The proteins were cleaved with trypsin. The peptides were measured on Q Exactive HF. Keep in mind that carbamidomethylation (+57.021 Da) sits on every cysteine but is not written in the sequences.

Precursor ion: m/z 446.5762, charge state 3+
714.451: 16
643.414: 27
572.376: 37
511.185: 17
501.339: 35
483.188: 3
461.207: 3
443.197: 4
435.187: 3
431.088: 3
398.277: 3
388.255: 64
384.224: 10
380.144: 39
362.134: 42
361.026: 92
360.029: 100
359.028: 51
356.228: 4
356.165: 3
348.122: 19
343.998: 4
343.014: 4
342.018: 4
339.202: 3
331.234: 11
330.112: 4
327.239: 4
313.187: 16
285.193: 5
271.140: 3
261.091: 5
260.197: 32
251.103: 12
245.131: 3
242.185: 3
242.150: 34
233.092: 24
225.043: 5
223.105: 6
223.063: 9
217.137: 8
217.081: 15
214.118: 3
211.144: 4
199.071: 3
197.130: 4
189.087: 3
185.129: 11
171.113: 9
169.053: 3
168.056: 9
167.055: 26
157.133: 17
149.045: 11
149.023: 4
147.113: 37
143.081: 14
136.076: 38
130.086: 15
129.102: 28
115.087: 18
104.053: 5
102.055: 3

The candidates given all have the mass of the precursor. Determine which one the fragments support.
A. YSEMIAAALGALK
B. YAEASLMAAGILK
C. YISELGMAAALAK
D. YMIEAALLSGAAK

The answer is A.

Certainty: 99%
Ions assigned:
E immonium	102.055
M immonium	104.053
AA-CO internal	115.087
y1-H2O	129.102
y1-NH3	130.086
Y immonium	136.076
AA internal	143.081
y1	147.113
IA-CO internal	157.133
LG internal	171.113
IA internal	185.129
SE-CO internal	189.087
SE-H2O internal	199.071
AAA internal	214.118
SE internal	217.081
MI-CO internal	217.137
a2	223.105
b2-H2O	233.092
ALG internal	242.150
y2-H2O	242.185
MI internal	245.131
b2	251.103
y2	260.197
EM internal	261.091
AALG internal	313.187
SEM-H2O internal	330.112
y3	331.234
SEM internal	348.122
b3-H2O	362.134
b3	380.144
y4	388.255
SEMI internal	461.207
a4	483.188
y5	501.339
b4	511.185
y6	572.376
y7	643.414
y8	714.451